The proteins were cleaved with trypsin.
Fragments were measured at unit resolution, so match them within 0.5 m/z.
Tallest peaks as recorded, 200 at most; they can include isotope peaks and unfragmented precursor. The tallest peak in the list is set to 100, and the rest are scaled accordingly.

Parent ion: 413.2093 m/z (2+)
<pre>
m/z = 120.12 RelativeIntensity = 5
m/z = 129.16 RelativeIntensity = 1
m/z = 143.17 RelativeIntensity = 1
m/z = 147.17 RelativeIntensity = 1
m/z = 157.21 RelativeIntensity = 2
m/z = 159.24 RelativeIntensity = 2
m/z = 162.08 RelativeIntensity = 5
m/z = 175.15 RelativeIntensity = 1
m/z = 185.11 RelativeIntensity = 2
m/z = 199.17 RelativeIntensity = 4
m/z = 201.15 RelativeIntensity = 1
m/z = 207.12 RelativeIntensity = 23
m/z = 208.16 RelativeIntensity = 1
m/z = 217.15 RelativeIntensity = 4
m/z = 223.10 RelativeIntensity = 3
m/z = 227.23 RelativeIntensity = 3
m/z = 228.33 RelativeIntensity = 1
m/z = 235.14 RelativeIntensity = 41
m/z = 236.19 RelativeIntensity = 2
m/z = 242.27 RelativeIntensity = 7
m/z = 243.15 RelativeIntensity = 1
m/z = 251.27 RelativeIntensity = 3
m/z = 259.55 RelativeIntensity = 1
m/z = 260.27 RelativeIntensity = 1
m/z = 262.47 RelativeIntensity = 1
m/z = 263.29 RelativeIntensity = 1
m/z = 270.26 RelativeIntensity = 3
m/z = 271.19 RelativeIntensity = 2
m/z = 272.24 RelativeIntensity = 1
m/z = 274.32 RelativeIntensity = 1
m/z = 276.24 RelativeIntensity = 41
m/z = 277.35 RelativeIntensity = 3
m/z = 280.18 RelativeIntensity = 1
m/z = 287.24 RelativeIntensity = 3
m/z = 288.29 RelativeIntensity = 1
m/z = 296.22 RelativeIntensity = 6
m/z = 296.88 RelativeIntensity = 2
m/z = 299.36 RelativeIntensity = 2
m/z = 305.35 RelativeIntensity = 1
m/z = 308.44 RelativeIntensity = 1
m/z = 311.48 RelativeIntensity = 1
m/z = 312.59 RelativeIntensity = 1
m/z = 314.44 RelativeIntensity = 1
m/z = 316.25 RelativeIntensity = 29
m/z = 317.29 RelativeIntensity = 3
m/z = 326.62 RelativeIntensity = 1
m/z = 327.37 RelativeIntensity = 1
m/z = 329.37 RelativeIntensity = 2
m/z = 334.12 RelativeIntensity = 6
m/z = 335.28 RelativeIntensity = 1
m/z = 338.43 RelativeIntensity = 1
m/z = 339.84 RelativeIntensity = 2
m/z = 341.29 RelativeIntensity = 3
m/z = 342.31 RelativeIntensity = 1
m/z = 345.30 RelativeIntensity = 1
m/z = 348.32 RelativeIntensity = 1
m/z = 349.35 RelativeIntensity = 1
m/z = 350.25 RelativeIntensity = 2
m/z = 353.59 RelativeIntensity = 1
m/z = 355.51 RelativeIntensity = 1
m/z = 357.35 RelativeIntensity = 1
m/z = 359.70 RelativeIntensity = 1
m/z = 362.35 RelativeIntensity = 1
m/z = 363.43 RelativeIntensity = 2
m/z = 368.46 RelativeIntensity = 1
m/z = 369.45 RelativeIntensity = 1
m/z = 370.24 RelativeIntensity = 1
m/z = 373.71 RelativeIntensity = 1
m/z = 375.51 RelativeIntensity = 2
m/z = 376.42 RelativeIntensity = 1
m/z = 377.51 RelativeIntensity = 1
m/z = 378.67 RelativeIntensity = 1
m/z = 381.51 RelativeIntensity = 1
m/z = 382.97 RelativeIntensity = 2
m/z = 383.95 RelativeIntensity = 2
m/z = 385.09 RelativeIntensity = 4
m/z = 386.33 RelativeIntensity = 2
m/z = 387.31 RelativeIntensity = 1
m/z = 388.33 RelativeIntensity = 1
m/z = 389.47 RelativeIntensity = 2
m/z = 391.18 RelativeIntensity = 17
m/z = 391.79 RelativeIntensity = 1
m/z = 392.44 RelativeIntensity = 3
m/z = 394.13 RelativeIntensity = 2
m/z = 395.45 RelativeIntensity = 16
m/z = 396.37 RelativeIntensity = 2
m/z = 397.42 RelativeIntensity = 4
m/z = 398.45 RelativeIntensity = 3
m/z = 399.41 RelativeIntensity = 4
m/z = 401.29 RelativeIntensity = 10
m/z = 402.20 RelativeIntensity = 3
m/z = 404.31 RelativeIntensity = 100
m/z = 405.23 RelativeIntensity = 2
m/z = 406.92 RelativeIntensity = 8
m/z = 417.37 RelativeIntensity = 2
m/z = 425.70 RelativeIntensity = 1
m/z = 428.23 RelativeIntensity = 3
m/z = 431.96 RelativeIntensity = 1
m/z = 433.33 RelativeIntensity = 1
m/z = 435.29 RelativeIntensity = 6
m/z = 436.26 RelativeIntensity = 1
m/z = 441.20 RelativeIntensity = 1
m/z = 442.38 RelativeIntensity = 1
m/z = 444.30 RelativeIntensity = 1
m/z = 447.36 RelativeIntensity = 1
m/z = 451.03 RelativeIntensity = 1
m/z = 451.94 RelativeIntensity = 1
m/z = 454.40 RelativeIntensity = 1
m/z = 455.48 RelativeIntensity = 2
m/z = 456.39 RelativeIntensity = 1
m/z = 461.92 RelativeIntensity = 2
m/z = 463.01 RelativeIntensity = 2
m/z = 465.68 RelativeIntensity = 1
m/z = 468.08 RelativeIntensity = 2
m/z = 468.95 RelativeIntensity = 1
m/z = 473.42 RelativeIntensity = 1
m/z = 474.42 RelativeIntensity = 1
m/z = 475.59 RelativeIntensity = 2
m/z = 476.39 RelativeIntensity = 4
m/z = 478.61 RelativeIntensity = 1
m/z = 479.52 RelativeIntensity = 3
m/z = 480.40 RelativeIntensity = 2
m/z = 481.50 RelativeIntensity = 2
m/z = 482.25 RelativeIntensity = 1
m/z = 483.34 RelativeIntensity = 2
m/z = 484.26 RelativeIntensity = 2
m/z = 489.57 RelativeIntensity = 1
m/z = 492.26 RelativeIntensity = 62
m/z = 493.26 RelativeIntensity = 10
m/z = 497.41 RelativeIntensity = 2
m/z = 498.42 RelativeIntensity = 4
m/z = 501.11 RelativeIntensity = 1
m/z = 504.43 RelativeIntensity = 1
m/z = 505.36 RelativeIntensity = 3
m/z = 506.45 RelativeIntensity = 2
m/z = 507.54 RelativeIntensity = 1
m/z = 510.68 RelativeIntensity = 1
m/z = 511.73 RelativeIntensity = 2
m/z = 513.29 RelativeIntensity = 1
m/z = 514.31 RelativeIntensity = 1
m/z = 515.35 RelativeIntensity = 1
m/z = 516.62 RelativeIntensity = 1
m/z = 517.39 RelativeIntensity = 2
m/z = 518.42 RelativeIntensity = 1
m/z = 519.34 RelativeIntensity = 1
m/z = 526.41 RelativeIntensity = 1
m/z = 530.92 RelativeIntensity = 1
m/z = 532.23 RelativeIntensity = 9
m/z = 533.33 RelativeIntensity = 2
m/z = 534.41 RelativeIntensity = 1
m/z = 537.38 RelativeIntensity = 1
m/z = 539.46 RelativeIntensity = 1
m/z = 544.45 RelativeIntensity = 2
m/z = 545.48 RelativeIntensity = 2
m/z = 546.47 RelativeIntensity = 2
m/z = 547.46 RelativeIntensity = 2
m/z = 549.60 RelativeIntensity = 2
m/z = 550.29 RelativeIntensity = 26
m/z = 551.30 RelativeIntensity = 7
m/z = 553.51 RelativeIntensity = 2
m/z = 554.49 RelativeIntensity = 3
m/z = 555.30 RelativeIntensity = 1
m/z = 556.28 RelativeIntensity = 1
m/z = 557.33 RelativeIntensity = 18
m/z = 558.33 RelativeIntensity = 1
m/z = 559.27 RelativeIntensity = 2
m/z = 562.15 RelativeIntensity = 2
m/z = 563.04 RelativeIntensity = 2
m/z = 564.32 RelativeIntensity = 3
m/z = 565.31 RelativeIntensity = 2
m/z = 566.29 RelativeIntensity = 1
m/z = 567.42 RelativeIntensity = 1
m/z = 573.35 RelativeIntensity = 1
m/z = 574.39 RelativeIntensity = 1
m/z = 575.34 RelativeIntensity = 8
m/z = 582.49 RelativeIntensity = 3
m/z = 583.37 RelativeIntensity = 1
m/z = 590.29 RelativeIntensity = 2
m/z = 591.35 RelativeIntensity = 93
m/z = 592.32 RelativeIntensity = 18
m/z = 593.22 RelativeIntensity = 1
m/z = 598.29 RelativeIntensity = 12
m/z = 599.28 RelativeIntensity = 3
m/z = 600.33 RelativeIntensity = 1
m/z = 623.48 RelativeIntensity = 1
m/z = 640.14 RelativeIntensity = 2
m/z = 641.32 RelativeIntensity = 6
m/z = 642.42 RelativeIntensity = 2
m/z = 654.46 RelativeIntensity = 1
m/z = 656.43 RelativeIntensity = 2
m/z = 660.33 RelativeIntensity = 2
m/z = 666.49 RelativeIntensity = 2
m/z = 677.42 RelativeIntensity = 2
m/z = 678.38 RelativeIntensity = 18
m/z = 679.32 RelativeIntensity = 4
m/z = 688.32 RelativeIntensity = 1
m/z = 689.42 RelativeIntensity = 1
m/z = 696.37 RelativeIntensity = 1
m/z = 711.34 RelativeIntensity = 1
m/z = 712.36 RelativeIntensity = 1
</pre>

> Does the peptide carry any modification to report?
No modifications to list.

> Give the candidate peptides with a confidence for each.
FSVTDTR
Probability correct: 99%

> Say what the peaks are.
  276.24 y2
  391.18 y3
  492.26 y4
  591.35 y5
  678.38 y6
  235.14 b2
  334.12 b3
  435.29 b4
  550.29 b5
  660.33 y6-H2O
  217.15 b2-H2O
  316.25 b3-H2O
  532.23 b5-H2O
  207.12 a2
  404.31 precursor-H2O^2
  436.26 b4+i
  493.26 y4+i
  533.33 b5-H2O+i
  551.30 b5+i
  592.32 y5+i
  679.32 y6+i

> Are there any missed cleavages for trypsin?
None were missed.

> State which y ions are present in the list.
y2, y3, y4, y5 and y6.

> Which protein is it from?
von Willebrand factor A domain-containing protein 7 (A0A8W8N557), residues 830 to 836 (other genes whose proteins hold it: 1).

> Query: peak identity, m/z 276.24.
The peak at m/z 276.24 is the ion y2, which here means the last 2 residues (TR), charge 1+.